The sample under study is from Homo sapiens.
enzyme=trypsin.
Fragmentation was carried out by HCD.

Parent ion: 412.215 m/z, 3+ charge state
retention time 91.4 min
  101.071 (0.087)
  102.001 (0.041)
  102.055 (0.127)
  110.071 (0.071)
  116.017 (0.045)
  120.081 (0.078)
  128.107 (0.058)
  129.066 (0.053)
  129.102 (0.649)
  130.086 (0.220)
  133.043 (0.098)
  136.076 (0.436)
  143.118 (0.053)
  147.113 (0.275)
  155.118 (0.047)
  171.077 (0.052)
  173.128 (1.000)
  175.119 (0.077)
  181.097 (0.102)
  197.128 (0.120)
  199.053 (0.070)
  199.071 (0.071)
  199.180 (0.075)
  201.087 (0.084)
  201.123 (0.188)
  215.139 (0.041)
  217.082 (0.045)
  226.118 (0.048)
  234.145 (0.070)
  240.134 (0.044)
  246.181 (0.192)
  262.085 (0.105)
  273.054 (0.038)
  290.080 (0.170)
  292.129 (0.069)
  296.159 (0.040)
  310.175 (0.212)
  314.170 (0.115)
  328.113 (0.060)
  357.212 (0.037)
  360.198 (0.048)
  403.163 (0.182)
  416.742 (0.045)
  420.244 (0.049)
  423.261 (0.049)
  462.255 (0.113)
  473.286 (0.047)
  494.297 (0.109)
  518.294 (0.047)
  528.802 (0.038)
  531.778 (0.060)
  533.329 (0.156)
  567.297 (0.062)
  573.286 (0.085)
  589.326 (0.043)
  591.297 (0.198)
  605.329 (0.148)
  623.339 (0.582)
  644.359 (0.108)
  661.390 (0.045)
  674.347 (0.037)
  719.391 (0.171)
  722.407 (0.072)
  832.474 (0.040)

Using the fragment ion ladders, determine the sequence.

The precursor, m/z 412.215 with charge state 3+, has neutral mass 1233.623 Da.

y ions: C-terminus first, starting mass water plus a proton (19.018):
y1 147.113: +128.095 = K
y2 246.181: +99.068 = V
y4 462.255: +216.074 = a gap that could be D + T, or E + S
y5 591.297: +129.042 = E
y6 719.391: +128.094 = K
y7 832.474: +113.083 = L/I
How far from the last y ion to MH+? 402.16 = a gap, left open

b series, N-terminal residue first, counted from a proton (1.007):
b2 290.080: +289.073 = a gap that could be C(+57.02) + E
b3 403.163: +113.083 = L/I

Together the steps give <gap 289.073>LLKE<gap 216.074>VK, with each open stretch written as its mass. Each L may be isoleucine.

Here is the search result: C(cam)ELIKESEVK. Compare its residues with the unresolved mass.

- C(cam)E: calculated 289.073, observed 289.073
- SE: calculated 216.075, observed 216.074
Whole peptide: calculated 1233.627 Da, measured 1233.623.

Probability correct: 0.99
Fragment annotation:
102.055 imm(E)
129.102 y1-H2O
130.086 y1-NH3
133.043 a1
147.113 y1
246.181 y2
262.085 a2
290.080 b2
357.212 y3-H2O
360.198 y6^2+
403.163 b3
416.742 y7^2+
462.255 y4
473.286 y8^2+
528.802 y9-H2O^2+
573.286 y5-H2O
591.297 y5
719.391 y6
832.474 y7